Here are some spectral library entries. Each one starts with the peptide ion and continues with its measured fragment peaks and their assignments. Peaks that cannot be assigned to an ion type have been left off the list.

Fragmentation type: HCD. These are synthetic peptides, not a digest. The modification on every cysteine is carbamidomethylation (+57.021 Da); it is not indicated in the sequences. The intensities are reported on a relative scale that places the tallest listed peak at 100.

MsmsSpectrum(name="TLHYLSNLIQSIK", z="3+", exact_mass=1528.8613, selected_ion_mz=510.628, peak_mz=[110.071,129.102,130.086,136.076,147.113,187.144,198.087,202.082,216.098,242.149,251.149,260.197,301.128,311.171,329.181,347.228,352.198,414.214,457.277,458.261,475.287,487.265,515.261,588.371,600.351,628.345,697.367,701.457,715.376,801.425,811.409,829.420,942.505], int=[35,25,22,20,48,16,16,10,10,17,9,27,24,34,31,53,74,16,55,72,84,13,45,100,9,36,23,22,16,9,29,35,19], annotation=["immonium H","y1-H2O","y1-NH3","immonium Y","y1","a2","internal QS-H2O","internal SN","internal QS","internal IQ","internal LH","y2","internal HY","internal IQS-H2O","internal IQS","y3","b3","internal LHY","y4-H2O","y4-NH3","y4","a4","b4","y5","a5","b5","b6-H2O","y6","b6","a7","b7-H2O","b7","b8"])
Posterior probability: 99%